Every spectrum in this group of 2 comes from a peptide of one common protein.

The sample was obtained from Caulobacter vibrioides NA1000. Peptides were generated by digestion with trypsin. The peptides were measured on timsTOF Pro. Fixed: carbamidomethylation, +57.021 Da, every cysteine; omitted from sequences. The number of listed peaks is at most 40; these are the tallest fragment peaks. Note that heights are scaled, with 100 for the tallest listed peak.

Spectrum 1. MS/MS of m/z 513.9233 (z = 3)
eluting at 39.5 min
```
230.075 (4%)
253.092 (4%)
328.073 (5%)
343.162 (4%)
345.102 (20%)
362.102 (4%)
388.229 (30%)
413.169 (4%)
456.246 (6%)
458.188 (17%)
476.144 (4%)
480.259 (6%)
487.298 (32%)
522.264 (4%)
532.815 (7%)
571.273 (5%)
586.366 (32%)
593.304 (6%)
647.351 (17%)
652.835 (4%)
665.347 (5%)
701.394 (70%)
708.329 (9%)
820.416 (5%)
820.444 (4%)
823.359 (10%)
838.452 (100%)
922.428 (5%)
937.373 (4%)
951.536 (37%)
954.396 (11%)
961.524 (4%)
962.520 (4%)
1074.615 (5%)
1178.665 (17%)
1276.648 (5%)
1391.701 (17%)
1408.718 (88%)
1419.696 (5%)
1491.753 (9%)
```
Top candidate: MDDNLLHDVVAAAR (confidence 0.99)
Fragment ions: 388.23 = y4, 487.30 = y5, 586.37 = y6, 701.39 = y7, 838.45 = y8, 951.54 = y9, 532.82 = y10^2+, 1178.67 = y11, 647.35 = y12^2+, 1408.72 = y13, 362.10 = b3, 476.14 = b4, 954.40 = b8, 820.44 = y8-H2O, 1391.70 = y13-NH3, 937.37 = b8-NH3, 230.08 = internal DN, 253.09 = internal HD, 343.16 = internal DNL, 345.10 = internal DDN, 456.25 = internal DNLL, 458.19 = internal DDNL

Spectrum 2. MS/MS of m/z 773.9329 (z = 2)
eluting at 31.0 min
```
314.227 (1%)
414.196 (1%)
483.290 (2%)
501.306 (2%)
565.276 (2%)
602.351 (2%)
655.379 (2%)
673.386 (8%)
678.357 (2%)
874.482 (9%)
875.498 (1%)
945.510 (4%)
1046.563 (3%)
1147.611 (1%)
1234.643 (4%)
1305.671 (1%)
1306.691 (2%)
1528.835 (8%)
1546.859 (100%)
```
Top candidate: KIASTTAPVIFENR (confidence 0.99)
Fragment ions: 565.28 = y4, 678.36 = y5, 874.48 = y7, 945.51 = y8, 1046.56 = y9, 1147.61 = y10, 1234.64 = y11, 1305.67 = y12, 501.31 = b5, 602.35 = b6, 673.39 = b7, 483.29 = b5-H2O, 655.38 = b7-H2O, 1546.86 = precursor

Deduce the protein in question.
Zn-dependent protease family protein (CCNA_00311, A0A0H3C495).

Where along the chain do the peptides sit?
MDDNLLHDVVAAAR (1-14), KIASTTAPVIFENR (223-236).

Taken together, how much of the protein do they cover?
Out of 443 residues, 28; that is 6%.